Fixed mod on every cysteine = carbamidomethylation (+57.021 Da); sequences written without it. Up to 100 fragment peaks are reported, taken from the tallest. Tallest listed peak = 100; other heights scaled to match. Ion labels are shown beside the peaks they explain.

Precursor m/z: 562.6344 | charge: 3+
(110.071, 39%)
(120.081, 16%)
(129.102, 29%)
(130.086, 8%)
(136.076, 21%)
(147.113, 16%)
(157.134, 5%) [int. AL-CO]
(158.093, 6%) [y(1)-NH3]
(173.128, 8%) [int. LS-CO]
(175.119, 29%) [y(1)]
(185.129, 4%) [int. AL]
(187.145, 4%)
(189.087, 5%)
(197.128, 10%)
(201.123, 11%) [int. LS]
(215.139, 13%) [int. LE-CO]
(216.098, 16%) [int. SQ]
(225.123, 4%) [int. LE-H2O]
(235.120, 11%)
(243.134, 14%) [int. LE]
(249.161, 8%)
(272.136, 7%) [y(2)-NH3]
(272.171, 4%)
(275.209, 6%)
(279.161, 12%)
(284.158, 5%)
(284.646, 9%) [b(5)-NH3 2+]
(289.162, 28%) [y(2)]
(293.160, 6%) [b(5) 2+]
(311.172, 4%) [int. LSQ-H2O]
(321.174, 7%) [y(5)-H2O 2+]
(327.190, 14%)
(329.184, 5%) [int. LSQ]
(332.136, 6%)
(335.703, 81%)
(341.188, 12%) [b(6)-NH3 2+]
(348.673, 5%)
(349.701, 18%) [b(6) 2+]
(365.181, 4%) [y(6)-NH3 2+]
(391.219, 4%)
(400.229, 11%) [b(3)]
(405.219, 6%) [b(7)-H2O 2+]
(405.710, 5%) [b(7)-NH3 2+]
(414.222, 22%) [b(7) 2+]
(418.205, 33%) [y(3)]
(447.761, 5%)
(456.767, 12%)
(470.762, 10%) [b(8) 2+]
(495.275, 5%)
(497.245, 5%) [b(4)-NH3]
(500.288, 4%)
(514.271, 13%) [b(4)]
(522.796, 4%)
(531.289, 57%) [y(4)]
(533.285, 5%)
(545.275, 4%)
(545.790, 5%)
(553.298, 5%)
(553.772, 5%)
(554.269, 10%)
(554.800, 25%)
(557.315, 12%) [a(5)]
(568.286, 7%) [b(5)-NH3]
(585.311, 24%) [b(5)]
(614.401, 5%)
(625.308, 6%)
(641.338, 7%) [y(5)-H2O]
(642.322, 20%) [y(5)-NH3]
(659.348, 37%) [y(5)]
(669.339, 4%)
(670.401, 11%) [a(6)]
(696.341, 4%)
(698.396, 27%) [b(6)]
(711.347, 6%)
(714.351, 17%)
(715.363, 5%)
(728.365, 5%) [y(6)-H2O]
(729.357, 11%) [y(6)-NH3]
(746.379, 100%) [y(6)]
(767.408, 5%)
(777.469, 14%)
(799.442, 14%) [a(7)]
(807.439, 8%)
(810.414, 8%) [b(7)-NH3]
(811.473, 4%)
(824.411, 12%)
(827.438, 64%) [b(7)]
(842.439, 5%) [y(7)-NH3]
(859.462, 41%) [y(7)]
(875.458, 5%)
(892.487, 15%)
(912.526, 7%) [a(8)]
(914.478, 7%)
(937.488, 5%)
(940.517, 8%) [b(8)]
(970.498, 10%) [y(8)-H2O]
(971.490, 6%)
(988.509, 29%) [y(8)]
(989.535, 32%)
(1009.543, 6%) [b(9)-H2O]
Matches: {"KRDNALELSQLENR": "99%"}
Calculated monoisotopic mass: 1684.8856 Da | Backbone bonds with an ion: 11 of 13 | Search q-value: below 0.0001 | Order not fixed by the main ion series: K1-D3

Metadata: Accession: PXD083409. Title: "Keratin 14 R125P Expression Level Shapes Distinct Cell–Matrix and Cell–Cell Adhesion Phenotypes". The material is from Homo sapiens. Sample conditions: material: integrin adhesion complexes from keratinocytes; time: 72 h culture; extract: DTBP-crosslinked integrin adhesion complex isolation, in-gel trypsin digestion. The protein sample was treated with trypsin for digestion. Instrument used: Q Exactive HF.